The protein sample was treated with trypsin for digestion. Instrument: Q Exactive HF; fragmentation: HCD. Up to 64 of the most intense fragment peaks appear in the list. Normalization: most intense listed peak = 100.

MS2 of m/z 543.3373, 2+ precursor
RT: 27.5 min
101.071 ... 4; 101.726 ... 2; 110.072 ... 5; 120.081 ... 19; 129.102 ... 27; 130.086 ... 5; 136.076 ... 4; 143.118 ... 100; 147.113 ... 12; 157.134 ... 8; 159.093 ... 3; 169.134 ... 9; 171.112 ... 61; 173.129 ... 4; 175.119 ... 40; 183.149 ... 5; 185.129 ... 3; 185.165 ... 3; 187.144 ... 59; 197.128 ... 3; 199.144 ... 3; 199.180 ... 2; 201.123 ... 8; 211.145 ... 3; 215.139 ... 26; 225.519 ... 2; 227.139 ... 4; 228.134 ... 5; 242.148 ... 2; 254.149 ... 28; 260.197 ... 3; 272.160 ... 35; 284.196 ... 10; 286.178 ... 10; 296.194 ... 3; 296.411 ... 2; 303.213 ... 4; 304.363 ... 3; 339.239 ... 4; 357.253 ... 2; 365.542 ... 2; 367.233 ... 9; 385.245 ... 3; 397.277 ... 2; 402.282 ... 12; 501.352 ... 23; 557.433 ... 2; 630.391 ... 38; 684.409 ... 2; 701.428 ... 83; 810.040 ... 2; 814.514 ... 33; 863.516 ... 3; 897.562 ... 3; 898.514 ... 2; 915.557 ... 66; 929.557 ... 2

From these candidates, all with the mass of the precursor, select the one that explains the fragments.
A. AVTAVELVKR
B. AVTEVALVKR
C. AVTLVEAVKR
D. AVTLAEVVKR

D (AVTLAEVVKR). b and y ions matched to peaks: 7 for A, 7 for B, 9 for C and 11 for D.

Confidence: high
Fragment annotation: a2 143.12; int. LA-28 157.13; b2 171.11; int. VT-28 173.13; y1 175.12; int. LA 185.13; int. TL-28 187.14; int. TL-18 197.13; int. VV 199.14; int. VT 201.12; int. TL 215.14; b3-18 254.15; b3 272.16; y2 303.21; b4-18 367.23; b4 385.25; y3 402.28; y4 501.35; y5 630.39; y6 701.43; y7 814.51; y8 915.56